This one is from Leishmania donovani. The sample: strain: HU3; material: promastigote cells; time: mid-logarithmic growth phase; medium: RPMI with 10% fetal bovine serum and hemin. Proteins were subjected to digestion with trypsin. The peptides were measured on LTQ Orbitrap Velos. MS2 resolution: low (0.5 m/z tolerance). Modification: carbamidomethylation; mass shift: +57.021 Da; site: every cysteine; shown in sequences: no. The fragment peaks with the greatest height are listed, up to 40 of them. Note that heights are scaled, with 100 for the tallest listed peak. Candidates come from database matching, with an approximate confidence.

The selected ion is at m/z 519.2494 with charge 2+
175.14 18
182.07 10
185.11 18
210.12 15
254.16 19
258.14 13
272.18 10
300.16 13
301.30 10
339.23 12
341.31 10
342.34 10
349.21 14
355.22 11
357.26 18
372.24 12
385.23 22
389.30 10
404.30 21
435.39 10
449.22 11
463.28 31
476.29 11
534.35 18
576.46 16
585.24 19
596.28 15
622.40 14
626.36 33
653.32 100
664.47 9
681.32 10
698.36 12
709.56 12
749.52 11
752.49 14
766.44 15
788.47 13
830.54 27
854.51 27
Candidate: SPSIGFCNR
Conf.: 0.99
Modified residues: only the fixed ones; Molecular formula: C43H68N14O14S; Calculated mass: 1036.4760 Da; Precursor mass error: +7.9 ppm; Intensity explained: 36%; Bonds covered: 6 of 8; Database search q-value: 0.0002; Neutral mass: 1036.484 Da
Interpreted peaks: 175.14: y1, 449.22: y3, 596.28: y4, 653.32: y5, 766.44: y6, 185.11: b2, 272.18: b3, 385.23: b4, 254.16: b3-H2O, 357.26: a4